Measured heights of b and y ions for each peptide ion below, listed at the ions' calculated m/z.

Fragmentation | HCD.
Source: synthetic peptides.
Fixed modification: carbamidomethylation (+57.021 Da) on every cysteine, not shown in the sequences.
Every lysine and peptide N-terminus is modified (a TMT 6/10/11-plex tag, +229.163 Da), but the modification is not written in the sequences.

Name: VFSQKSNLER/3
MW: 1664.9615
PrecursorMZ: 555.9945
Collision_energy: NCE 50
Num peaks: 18
175.119 999 y1
304.162 80 y2
329.239 599 b1
417.246 90 y3
476.307 340 b2
488.293 10 y6++
524.831 100 b5++
531.289 60 y4
563.339 200 b3
568.347 50 b6++
595.838 10 y8++
618.321 140 y5
625.369 70 b7++
669.372 30 y9++
691.398 150 b4
746.432 30 b9++
1190.669 20 y8
1337.737 30 y9

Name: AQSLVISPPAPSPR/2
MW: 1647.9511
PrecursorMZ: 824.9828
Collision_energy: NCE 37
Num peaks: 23
175.119 150 y1
272.172 190 y2
301.207 659 b1
359.204 20 y3
429.266 509 b2
456.257 250 y4
516.298 599 b3
527.294 30 y5
624.346 110 y6
629.382 889 b4
721.399 709 y7
728.450 999 b5
808.431 460 y8
841.534 509 b6
921.515 430 y9
928.567 500 b7
1020.584 350 y10
1025.619 20 b8
1133.668 190 y11
1193.709 60 b10
1220.700 300 y12
1348.758 210 y13
1377.794 10 b12

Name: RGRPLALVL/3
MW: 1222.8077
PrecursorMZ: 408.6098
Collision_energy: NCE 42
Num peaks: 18
132.102 360 y1
193.639 20 b1++
222.150 10 b2++
231.170 60 y2
300.201 150 b3++
344.254 90 y3
348.727 120 b4++
386.271 80 b1
391.268 729 y7++
405.269 949 b5++
419.779 100 y8++
440.788 999 b6++
443.293 30 b2
497.330 150 b7++
599.394 30 b3
696.447 30 b4
809.531 80 b5
880.568 90 b6

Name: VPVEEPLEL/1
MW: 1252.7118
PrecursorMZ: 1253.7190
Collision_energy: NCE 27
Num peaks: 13
261.145 10 y2
329.239 589 b1
426.291 30 b2
471.281 270 y4
525.360 190 b3
600.324 40 y5
654.402 320 b4
729.367 10 y6
783.445 999 b5
880.498 50 b6
925.488 689 y8
993.582 150 b7
1122.624 350 b8

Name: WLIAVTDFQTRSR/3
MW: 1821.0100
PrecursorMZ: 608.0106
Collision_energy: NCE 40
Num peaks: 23
175.119 500 y1
209.630 30 y3++
260.154 40 y4++
324.183 50 y5++
397.717 999 y6++
416.250 480 b1
418.252 30 y3
505.754 40 y8++
519.300 60 y4
529.334 869 b2
555.289 50 y9++
590.807 90 y10++
642.418 709 b3
647.358 130 y5
703.891 140 y12++
713.455 749 b4
794.427 160 y6
812.523 140 b5
909.454 60 y7
1010.501 100 y8
1028.598 150 b7
1109.570 50 y9
1180.607 80 y10

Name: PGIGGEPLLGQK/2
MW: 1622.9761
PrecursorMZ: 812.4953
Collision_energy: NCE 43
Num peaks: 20
327.223 40 b1
376.276 629 y1
384.244 999 b2
497.328 420 b3
504.334 200 y2
554.350 240 b4
561.356 689 y3
611.371 310 b5
674.440 300 y4
740.414 579 b6
787.524 50 y5
837.467 190 b7
884.577 430 y6
950.551 180 b8
1013.619 40 y7
1063.635 80 b9
1070.641 30 y8
1127.662 90 y9
1240.746 20 y10
1248.715 20 b11

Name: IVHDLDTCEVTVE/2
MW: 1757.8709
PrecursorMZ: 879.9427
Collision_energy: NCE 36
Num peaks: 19
148.060 70 y1
247.129 100 y2
343.254 150 b1
348.177 10 y3
442.323 260 b2
461.763 959 b6++
512.287 509 b7++
579.382 210 b3
592.303 410 b8++
656.824 999 b9++
694.409 390 b4
706.358 100 b10++
756.882 20 b11++
807.493 190 b5
922.520 320 b6
1023.567 120 b7
1183.598 40 b8
1312.641 70 b9
1411.709 10 b10

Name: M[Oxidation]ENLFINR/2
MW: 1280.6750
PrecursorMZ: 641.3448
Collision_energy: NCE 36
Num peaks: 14
175.119 999 y1
289.162 157 y2
377.206 78 b1
402.246 157 y3
506.248 59 b2
549.314 313 y4
620.291 255 b3
662.398 294 y5
733.375 470 b4
776.441 725 y6
880.444 450 b5
905.484 862 y7
993.528 98 b6
1107.571 78 b7

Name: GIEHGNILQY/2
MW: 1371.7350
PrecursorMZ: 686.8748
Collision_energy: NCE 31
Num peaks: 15
182.081 10 y1
310.140 40 y2
362.203 120 b5++
400.276 20 b2
419.224 999 b6++
423.224 10 y3
475.766 470 b7++
529.318 110 b3
532.309 120 b8++
596.338 70 b9++
666.377 70 b4
723.399 50 b5
837.442 150 b6
950.526 90 b7
1063.610 80 b8